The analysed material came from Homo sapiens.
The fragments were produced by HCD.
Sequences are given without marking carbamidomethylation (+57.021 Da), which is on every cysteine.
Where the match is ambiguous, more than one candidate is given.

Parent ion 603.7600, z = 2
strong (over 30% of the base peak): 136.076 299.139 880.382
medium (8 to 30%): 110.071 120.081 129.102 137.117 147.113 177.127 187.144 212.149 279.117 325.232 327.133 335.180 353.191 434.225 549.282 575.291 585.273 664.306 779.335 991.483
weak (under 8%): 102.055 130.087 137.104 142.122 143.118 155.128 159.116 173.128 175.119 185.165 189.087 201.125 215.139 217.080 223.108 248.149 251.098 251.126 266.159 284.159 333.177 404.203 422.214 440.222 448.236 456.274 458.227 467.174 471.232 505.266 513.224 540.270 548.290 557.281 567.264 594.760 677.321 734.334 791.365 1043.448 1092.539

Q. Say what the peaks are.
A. 175.119: y1 +R; 448.236: y4 +AMA; 549.282: y5 +T; 664.306: y6 +D; 779.335: y7 +D; 880.382: y8 +T; 1043.448: y9 +Y; 327.133: b2 +YY; 513.224: y9-H2O^2; 299.139: a2; 594.760: prec-H2O^2; 189.087: int TD-CO; 217.080: int TD; 136.076: imm. Y

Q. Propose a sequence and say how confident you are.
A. YYTDDTAMAR
Estimated probability: 99%

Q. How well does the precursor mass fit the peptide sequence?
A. The theoretical m/z is 603.7584, which gives an error of +2.6 ppm.